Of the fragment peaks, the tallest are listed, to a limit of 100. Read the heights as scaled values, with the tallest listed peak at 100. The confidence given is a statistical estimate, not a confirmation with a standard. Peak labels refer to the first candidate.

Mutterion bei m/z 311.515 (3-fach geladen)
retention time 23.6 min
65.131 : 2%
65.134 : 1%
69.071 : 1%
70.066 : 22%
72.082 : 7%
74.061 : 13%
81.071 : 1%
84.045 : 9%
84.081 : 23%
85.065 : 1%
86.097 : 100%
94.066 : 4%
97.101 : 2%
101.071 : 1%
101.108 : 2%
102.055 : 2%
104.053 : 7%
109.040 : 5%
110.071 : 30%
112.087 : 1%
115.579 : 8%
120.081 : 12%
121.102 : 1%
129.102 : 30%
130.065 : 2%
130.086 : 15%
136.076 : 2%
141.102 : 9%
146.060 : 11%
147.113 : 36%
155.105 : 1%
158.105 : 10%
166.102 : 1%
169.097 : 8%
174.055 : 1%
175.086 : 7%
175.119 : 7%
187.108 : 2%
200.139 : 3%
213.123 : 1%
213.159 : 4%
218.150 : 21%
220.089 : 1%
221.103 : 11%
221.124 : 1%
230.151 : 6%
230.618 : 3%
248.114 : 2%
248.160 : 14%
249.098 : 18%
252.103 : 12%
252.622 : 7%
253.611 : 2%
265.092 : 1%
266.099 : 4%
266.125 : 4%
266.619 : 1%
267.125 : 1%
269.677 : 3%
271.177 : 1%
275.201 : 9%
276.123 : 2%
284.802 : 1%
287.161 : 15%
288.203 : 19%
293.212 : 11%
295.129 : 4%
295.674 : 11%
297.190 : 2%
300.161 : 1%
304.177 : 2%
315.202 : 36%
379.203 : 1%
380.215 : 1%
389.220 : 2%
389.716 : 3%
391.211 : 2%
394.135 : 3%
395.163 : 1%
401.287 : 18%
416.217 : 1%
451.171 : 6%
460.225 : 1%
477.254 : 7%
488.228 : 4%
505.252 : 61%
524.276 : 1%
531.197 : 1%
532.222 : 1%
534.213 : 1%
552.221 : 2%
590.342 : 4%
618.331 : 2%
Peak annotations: 147.11 y1, 74.06 y1++, 218.15 y2, 315.20 y3, 158.11 y3++, 304.18 b2, 391.21 b3, 505.25 b4, 618.33 b5, 129.10 y1-H2O, 130.09 y1-NH3, 200.14 y2-H2O, 297.19 y3-H2O, 488.23 b4-NH3, 477.25 a4, 590.34 a5, 141.10 int(PA-CO), 169.10 int(PA), 70.07 immonium P, 84.08 immonium K-NH3, 86.10 immonium L/I, 101.11 immonium K, 112.09 immonium R-NH3, 120.08 immonium F
Ranking:
1. FRSNLPAK, probability 99%
Mods: none | Explained intensity: 56% | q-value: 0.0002 | Source protein: Large ribosomal subunit protein eL33 (RPL35A, P18077) | Protein positions: 88-95 | Taxon: Homo sapiens | Order not fixed by the main ion series: F1-R2

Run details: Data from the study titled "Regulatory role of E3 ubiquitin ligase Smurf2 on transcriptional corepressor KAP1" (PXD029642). The material is from Homo sapiens. Recorded for this sample: strain: HEK293T; material: cells; genotype: FLAG-KAP1 overexpression. The protease here was trypsin. Instrument: Q Exactive, HCD.